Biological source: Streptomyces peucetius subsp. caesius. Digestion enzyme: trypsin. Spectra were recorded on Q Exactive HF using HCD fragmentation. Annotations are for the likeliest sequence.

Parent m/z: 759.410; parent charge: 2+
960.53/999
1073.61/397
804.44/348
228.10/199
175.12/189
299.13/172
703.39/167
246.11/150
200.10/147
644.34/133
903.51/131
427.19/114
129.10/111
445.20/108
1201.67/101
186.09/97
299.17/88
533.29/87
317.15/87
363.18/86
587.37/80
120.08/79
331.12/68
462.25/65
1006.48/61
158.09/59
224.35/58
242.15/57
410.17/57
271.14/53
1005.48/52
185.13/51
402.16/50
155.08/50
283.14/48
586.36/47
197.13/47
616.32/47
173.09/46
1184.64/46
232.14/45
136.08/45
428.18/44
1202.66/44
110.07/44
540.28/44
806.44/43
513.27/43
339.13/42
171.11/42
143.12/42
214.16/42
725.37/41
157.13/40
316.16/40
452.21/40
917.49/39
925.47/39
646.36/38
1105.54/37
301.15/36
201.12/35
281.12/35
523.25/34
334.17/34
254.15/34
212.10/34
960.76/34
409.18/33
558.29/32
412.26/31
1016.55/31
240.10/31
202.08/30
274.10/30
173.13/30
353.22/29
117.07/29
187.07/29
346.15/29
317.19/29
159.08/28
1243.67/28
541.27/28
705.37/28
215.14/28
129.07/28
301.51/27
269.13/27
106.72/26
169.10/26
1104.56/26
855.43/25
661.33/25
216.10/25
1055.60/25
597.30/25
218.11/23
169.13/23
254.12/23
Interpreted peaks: 117.07 is a2; 143.12 is internal IG-CO; 155.08 is internal TA-H2O; 157.13 is internal LA-CO; 158.09 is y1-NH3; 159.08 is internal GT; 171.11 is internal IG; 173.09 is internal TA; 173.13 is internal VT-CO; 175.12 is y1; 185.13 is internal LA; 200.10 is internal AQ; 201.12 is internal VT; 214.16 is internal QI-CO; 218.11 is a3; 228.10 is b3-H2O; 232.14 is y2; 242.15 is internal QI; 246.11 is b3; 283.14 is internal TAQ-H2O; 299.13 is b4-H2O; 299.17 is internal QIG; 301.15 is internal TAQ; 317.15 is b4; 346.15 is y3-NH3; 363.18 is y3; 427.19 is b5-H2O; 428.18 is b5-NH3; 445.20 is b5; 462.25 is y4; 533.29 is y5; 540.28 is b6-H2O; 541.27 is b6-NH3; 558.29 is b6; 597.30 is b7-H2O; 646.36 is y6; 703.39 is y7; 804.44 is y8; 855.43 is b10-NH3; 903.51 is y9; 960.53 is y10; 1055.60 is y11-H2O; 1073.61 is y11; 1184.64 is y12-NH3; 1201.67 is y12
Proposed peptide: SGTAQIGVTGLAVMGR [0.99]
Elemental formula: C63H112N20O21S
Monoisotopic mass: 1516.8032 Da
Share of listed intensity explained: 66%
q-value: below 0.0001
Protein: 6-phosphogluconate dehydrogenase, decarboxylating (gndA, A0ABY6IFW0)
Order not fixed by the main ion series: S1-T3